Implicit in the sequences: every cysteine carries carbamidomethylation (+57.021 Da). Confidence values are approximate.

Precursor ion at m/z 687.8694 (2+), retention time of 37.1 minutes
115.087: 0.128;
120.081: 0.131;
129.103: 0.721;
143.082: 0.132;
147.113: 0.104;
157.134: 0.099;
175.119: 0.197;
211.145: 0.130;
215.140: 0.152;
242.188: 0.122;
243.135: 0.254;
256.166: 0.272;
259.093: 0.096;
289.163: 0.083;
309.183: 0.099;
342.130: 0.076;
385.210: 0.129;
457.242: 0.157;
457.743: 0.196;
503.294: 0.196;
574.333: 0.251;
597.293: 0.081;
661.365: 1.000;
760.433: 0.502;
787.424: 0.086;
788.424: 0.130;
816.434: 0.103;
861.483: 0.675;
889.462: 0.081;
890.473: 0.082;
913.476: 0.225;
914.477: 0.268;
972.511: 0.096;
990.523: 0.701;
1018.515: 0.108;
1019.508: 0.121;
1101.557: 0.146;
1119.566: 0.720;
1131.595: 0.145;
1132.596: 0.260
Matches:
#1 AAIQ(deam)ETVSATLNR (confidence 99%)
Modifications: deamidation on Q4 | Formula: C57H99N17O22 | Precursor mass error: +6.7 ppm | Share of listed intensity explained: 63% | Cleavages seen: 10 of 12 | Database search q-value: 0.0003 | Stretches of unproven order: T10-L11
Ions assigned:
115.087: 0.128 "a2";
120.081: 0.131 "unknown";
129.103: 0.721 "unknown";
143.082: 0.132 "b2";
147.113: 0.104 "unknown";
157.134: 0.099 "unknown";
175.119: 0.197 "y1";
211.145: 0.130 "unknown";
215.140: 0.152 "internal TL";
242.188: 0.122 "unknown";
243.135: 0.254 "internal IQ(deam)";
256.166: 0.272 "b3";
259.093: 0.096 "internal Q(deam)E";
289.163: 0.083 "y2";
309.183: 0.099 "unknown";
342.130: 0.076 "unknown";
385.210: 0.129 "b4";
457.242: 0.157 "unknown";
457.743: 0.196 "unknown";
503.294: 0.196 "y4";
574.333: 0.251 "y5";
597.293: 0.081 "b6-H2O";
661.365: 1.000 "y6";
760.433: 0.502 "y7";
787.424: 0.086 "unknown";
788.424: 0.130 "unknown";
816.434: 0.103 "unknown";
861.483: 0.675 "y8";
889.462: 0.081 "unknown";
890.473: 0.082 "unknown";
913.476: 0.225 "unknown";
914.477: 0.268 "unknown";
972.511: 0.096 "y9-H2O";
990.523: 0.701 "y9";
1018.515: 0.108 "unknown";
1019.508: 0.121 "unknown";
1101.557: 0.146 "y10-H2O";
1119.566: 0.720 "y10";
1131.595: 0.145 "unknown";
1132.596: 0.260 "unknown"

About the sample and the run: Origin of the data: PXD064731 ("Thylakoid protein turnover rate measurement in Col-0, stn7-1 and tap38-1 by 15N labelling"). Organism of origin: Arabidopsis thaliana. Protease used: trypsin. Measured on Orbitrap Exploris 240 (HCD).